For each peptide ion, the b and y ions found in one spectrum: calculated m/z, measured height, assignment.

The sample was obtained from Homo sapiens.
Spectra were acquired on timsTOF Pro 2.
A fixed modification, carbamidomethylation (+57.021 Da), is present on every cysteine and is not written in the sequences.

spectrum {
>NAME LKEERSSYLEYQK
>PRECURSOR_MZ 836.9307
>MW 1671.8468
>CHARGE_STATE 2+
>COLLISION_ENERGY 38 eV
| mz | INTENSITY | label |
| :-: | :-: | :-: |
| 438.235 | 94 | y3 |
| 567.277 | 100 | y4 |
| 680.361 | 75 | y5 |
| 843.425 | 12 | y6 |
| 993.500 | 76 | b8 |
| 1235.627 | 74 | b10 |
}

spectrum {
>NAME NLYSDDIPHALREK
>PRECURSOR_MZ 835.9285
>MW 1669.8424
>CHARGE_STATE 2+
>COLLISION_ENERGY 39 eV
| mz | INTENSITY | label |
| :-: | :-: | :-: |
| 391.198 | 25 | b3 |
| 432.257 | 34 | y3 |
| 478.230 | 44 | b4 |
| 708.284 | 100 | b6 |
| 821.368 | 16 | b7 |
| 850.489 | 52 | y7 |
| 963.573 | 22 | y8 |
| 1078.600 | 27 | y9 |
| 1126.516 | 15 | b10 |
| 1193.627 | 3 | y10 |
| 1280.659 | 24 | y11 |
| 1443.723 | 9 | y12 |
}

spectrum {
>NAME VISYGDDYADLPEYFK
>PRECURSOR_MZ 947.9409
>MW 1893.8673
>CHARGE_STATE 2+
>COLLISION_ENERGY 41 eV
| mz | INTENSITY | label |
| :-: | :-: | :-: |
| 213.160 | 54 | b2 |
| 294.181 | 42 | y2 |
| 300.192 | 58 | b3 |
| 457.245 | 42 | y3 |
| 463.255 | 44 | b4 |
| 520.277 | 41 | b5 |
| 586.287 | 31 | y4 |
| 635.304 | 25 | b6 |
| 683.340 | 100 | y5 |
| 750.330 | 48 | b7 |
| 796.424 | 24 | y6 |
| 911.451 | 18 | y7 |
| 913.394 | 31 | b8 |
| 982.488 | 51 | y8 |
| 984.431 | 17 | b9 |
| 1099.458 | 51 | b10 |
| 1145.551 | 44 | y9 |
| 1212.542 | 21 | b11 |
| 1260.578 | 36 | y10 |
| 1309.595 | 25 | b12 |
| 1375.605 | 33 | y11 |
| 1432.627 | 32 | y12 |
| 1595.690 | 27 | y13 |
| 1601.701 | 10 | b14 |
| 1682.722 | 36 | y14 |
}

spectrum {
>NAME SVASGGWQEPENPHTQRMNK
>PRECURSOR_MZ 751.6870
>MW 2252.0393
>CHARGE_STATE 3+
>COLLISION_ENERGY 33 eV
| mz | INTENSITY | label |
| :-: | :-: | :-: |
| 258.145 | 49 | b3 |
| 338.682 | 82 | y5++ |
| 345.177 | 24 | b4 |
| 459.220 | 69 | b6 |
| 506.261 | 20 | y8++ |
| 548.297 | 37 | y4 |
| 563.283 | 49 | y9++ |
| 645.299 | 26 | b7 |
| 676.330 | 67 | y11++ |
| 740.852 | 5 | y12++ |
| 773.358 | 38 | b8 |
| 777.404 | 14 | y6 |
| 804.881 | 68 | y13++ |
| 897.921 | 28 | y14++ |
| 902.400 | 34 | b9 |
| 926.431 | 42 | y15++ |
| 954.942 | 60 | y16++ |
| 998.458 | 85 | y17++ |
| 999.453 | 47 | b10 |
| 1011.515 | 24 | y8 |
| 1033.977 | 100 | y18++ |
| 1128.496 | 31 | b11 |
| 1242.539 | 22 | b12 |
}

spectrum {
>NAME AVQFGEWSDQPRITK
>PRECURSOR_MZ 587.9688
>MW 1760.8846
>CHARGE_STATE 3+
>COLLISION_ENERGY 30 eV
| mz | INTENSITY | label |
| :-: | :-: | :-: |
| 371.732 | 100 | y6++ |
| 429.246 | 57 | y7++ |
| 472.762 | 90 | y8++ |
| 565.801 | 38 | y9++ |
| 614.398 | 43 | y5 |
| 630.323 | 57 | y10++ |
| 658.833 | 94 | y11++ |
| 701.331 | 81 | b12++ |
| 732.367 | 54 | y12++ |
| 742.457 | 46 | y6 |
| 796.397 | 69 | y13++ |
| 818.383 | 70 | b7 |
| 857.484 | 49 | y7 |
| 944.516 | 44 | y8 |
| 1130.595 | 14 | y9 |
| 1148.501 | 30 | b10 |
| 1316.659 | 36 | y11 |
}

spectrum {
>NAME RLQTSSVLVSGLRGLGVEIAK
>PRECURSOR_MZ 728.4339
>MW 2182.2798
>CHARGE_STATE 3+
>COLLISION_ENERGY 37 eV
| mz | INTENSITY | label |
| :-: | :-: | :-: |
| 218.150 | 13 | y2 |
| 331.234 | 6 | y3 |
| 386.719 | 6 | b7++ |
| 443.261 | 6 | b8++ |
| 460.277 | 7 | y4 |
| 492.795 | 8 | b9++ |
| 499.299 | 3 | b4 |
| 528.332 | 6 | y10++ |
| 536.311 | 5 | b10++ |
| 556.843 | 5 | y11++ |
| 559.345 | 2 | y5 |
| 586.331 | 4 | b5 |
| 600.359 | 5 | y12++ |
| 616.366 | 4 | y6 |
| 649.893 | 5 | y13++ |
| 673.363 | 7 | b6 |
| 699.415 | 7 | b13++ |
| 706.435 | 6 | y14++ |
| 727.926 | 3 | b14++ |
| 729.451 | 100 | y7 |
| 755.969 | 1 | y15++ |
| 772.431 | 19 | b7 |
| 784.468 | 5 | b15++ |
| 786.472 | 3 | y8 |
| 799.485 | 6 | y16++ |
| 812.978 | 5 | b16++ |
| 862.513 | 15 | b17++ |
| 885.515 | 5 | b8 |
| 893.525 | 6 | y18++ |
| 927.034 | 30 | b18++ |
| 957.555 | 6 | y19++ |
| 983.576 | 6 | b19++ |
| 984.584 | 20 | b9 |
| 1014.097 | 5 | y20++ |
| 1019.094 | 10 | b20++ |
| 1055.657 | 4 | y10 |
| 1071.616 | 3 | b10 |
| 1112.679 | 2 | y11 |
| 1128.637 | 3 | b11 |
| 1199.711 | 6 | y12 |
| 1241.721 | 2 | b12 |
| 1298.779 | 2 | y13 |
}

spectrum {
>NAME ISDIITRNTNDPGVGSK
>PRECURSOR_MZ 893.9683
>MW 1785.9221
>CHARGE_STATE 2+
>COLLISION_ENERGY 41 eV
| mz | INTENSITY | label |
| :-: | :-: | :-: |
| 291.166 | 19 | y3 |
| 542.318 | 10 | b5 |
| 544.309 | 100 | y6 |
| 1243.628 | 14 | b11 |
| 1245.618 | 15 | y12 |
}

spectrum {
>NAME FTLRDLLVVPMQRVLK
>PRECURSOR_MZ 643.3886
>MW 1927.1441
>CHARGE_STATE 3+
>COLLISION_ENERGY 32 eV
| mz | INTENSITY | label |
| :-: | :-: | :-: |
| 430.255 | 75 | b7++ |
| 436.263 | 92 | y7++ |
| 479.790 | 43 | b8++ |
| 485.797 | 55 | y8++ |
| 515.366 | 46 | y4 |
| 518.309 | 8 | b4 |
| 529.324 | 18 | b9++ |
| 535.331 | 11 | y9++ |
| 633.336 | 13 | b5 |
| 643.370 | 100 | b11++ |
| 643.425 | 27 | y5 |
| 746.420 | 31 | b6 |
| 774.465 | 47 | y6 |
| 785.450 | 31 | b13++ |
| 859.504 | 41 | b7 |
| 871.518 | 87 | y7 |
| 891.527 | 44 | b15++ |
| 958.572 | 60 | b8 |
| 970.587 | 19 | y8 |
| 1057.641 | 28 | b9 |
| 1069.655 | 16 | y9 |
}

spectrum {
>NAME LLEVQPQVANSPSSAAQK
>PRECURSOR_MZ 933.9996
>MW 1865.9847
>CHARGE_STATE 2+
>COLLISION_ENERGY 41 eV
| mz | INTENSITY | label |
| :-: | :-: | :-: |
| 275.171 | 53 | y2 |
| 346.208 | 58 | y3 |
| 356.218 | 94 | b3 |
| 417.246 | 41 | y4 |
| 455.286 | 54 | b4 |
| 583.345 | 82 | b5 |
| 680.398 | 63 | b6 |
| 688.362 | 100 | y7 |
| 775.394 | 87 | y8 |
| 808.456 | 33 | b7 |
| 889.437 | 33 | y9 |
| 907.525 | 24 | b8 |
| 960.474 | 39 | y10 |
| 978.562 | 56 | b9 |
| 1092.605 | 29 | b10 |
| 1179.637 | 58 | b11 |
| 1284.654 | 43 | y13 |
| 1412.713 | 40 | y14 |
}

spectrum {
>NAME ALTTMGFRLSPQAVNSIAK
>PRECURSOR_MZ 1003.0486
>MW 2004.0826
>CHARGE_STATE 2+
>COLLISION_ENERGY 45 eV
| mz | INTENSITY | label |
| :-: | :-: | :-: |
| 331.234 | 19 | y3 |
| 418.266 | 68 | y4 |
| 631.377 | 50 | y6 |
| 878.455 | 73 | b8 |
| 1078.571 | 80 | b10 |
| 1175.624 | 35 | b11 |
| 1303.683 | 35 | b12 |
| 1473.788 | 100 | b14 |
}

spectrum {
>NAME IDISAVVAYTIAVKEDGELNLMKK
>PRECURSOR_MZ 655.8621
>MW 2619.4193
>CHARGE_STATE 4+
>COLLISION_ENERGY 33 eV
| mz | INTENSITY | label |
| :-: | :-: | :-: |
| 229.118 | 65 | b2 |
| 406.248 | 92 | y3 |
| 599.340 | 48 | b6 |
| 698.408 | 51 | b7 |
| 702.382 | 80 | y12++ |
| 737.900 | 93 | y13++ |
| 769.445 | 71 | b8 |
| 794.442 | 53 | y14++ |
| 844.966 | 86 | y15++ |
| 875.502 | 54 | y7 |
| 926.498 | 57 | y16++ |
| 932.523 | 92 | y8 |
| 962.016 | 98 | y17++ |
| 1011.551 | 90 | y18++ |
| 1051.554 | 48 | b20++ |
| 1140.119 | 100 | y21++ |
| 1304.688 | 95 | y11 |
| 1474.793 | 34 | y13 |
}

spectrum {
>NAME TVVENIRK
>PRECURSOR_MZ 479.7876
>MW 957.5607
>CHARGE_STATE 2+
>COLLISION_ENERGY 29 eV
| mz | INTENSITY | label |
| :-: | :-: | :-: |
| 300.192 | 24 | b3 |
| 303.214 | 30 | y2 |
| 416.298 | 37 | y3 |
| 530.341 | 23 | y4 |
| 659.383 | 41 | y5 |
| 758.452 | 100 | y6 |
| 812.462 | 20 | b7 |
| 857.520 | 28 | y7 |
}